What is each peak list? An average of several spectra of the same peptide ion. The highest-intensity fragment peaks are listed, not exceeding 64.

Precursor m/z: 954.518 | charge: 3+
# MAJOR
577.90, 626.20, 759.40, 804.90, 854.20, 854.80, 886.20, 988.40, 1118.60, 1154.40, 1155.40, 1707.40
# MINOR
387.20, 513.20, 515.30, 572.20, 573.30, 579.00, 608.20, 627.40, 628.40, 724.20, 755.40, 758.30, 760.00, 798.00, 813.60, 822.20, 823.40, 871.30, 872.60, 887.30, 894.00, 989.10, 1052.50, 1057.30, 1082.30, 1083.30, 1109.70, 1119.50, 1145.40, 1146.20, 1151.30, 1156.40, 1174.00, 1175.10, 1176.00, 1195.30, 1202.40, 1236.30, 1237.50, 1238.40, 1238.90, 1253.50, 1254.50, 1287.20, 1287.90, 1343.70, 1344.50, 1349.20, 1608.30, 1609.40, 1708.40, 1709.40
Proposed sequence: IAAEGALPYPPGVLC[+57.0215]VVPGEIWGGAVLR (high)
PTMs: carbamidomethylation on C15 | Molecular formula: C133H209N33O35S | Monoisotopic mass: 2860.5310 Da | Cleavages seen: 15 of 27 | Residues the ladder does not order: I1-E4, G5-A6, P8-Y9, P10-V13, L14-C15, G19-E20, G24-A25, L27-R28
Peak assignments: [(387.20, "y3"), (513.20, "b6"), (515.30, "y5"), (572.20, "y6"), (573.30, "y6+i"), (577.90, "y11^2"), (608.20, "b7-18"), (626.20, "b7"), (755.40, "b15^2"), (758.30, "y7"), (813.60, "y15^2"), (854.80, "b17^2"), (871.30, "y8"), (886.20, "b9"), (887.30, "b9+i"), (894.00, "b18-18^2"), (988.40, "y19^2"), (1052.50, "b21^2 or a11"), (1057.30, "y10"), (1118.60, "y21^2"), (1145.40, "b22^2"), (1154.40, "y11"), (1155.40, "y11+i"), (1174.00, "b23^2"), (1175.10, "y22^2"), (1238.40, "b25^2"), (1238.90, "y24^2"), (1253.50, "y12"), (1254.50, "y12+i"), (1287.90, "b26^2")]

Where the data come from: The biological material was derived from Escherichia coli. Fragmentation | CID. Fragment masses are of low resolution, good to about 0.5 m/z.